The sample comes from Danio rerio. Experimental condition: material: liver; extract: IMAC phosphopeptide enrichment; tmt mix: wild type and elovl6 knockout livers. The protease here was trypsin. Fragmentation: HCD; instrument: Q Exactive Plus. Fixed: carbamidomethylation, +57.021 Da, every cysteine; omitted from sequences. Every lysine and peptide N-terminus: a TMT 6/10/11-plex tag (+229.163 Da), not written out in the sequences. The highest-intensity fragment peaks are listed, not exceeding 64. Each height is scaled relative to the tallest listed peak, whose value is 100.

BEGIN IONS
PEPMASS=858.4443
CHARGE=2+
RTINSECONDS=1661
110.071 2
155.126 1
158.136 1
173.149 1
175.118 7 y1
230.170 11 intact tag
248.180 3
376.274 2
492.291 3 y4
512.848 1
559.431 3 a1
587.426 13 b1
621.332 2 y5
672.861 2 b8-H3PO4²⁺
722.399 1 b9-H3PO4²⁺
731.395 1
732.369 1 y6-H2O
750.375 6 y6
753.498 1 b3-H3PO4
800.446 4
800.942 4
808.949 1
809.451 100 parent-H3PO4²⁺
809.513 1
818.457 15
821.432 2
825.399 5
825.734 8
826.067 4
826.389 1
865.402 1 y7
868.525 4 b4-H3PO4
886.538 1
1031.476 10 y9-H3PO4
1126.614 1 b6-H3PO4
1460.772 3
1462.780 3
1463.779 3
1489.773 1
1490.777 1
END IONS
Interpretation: KPS(+79.97)DEEFAVR
Est. probability: 99%
Modified residues: phosphorylation on S3; Molecular formula: C67[13C]8H121N16[15N]2O25P; Error: +2.5 ppm; Matched intensity: 71%; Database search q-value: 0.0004; Protein: Rho guanine nucleotide exchange factor 7b isoform X1 (arhgef7b, A0A8M6Z5N5); Protein's organism: Danio rerio